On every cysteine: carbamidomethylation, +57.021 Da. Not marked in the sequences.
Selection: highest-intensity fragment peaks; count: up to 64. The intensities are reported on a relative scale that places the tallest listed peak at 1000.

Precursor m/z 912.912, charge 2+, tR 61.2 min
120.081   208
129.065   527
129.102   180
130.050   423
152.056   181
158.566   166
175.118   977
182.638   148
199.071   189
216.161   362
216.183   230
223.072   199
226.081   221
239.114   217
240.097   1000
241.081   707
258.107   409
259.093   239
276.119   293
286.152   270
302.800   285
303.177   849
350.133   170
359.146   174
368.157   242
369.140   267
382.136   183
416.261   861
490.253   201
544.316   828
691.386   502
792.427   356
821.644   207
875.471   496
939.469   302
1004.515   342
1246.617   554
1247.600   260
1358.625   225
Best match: [Acetyl]-SEQQNQEM[Oxidation]TFQIQR (almost certain, 99%)
Elemental formula: C74H117N23O29S
Share of listed intensity explained: 66%
Bond coverage: 9 of 13
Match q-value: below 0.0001
Species: Proteus mirabilis
Order taken from the database: Q3-E7
Peak annotations:
EQ-H2O internal: 240.10
y1+: 175.12
y3+: 416.26
y2+: 303.18
y4+: 544.32
b2-H2O+: 241.08
y10-CH4SO+: 1246.62
y5+: 691.39
y7-CH4SO+: 875.47
b1+: 130.05
EQ internal: 258.11
y6+: 792.43
y8-CH4SO+: 1004.52
y7+: 939.47
y2-NH3+: 286.15
b3-H2O+: 369.14
b2+: 259.09
imm(F): 120.08

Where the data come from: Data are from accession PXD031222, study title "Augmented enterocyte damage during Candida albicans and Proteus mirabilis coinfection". Species in the dataset: Candida albicans and Proteus mirabilis HI4320. Sample details: strain: HI4320; medium: KBM cell culture medium; treatment: none (unconditioned medium); time: 5 h. Digested with trypsin. Note that the instrument was Q Exactive HF.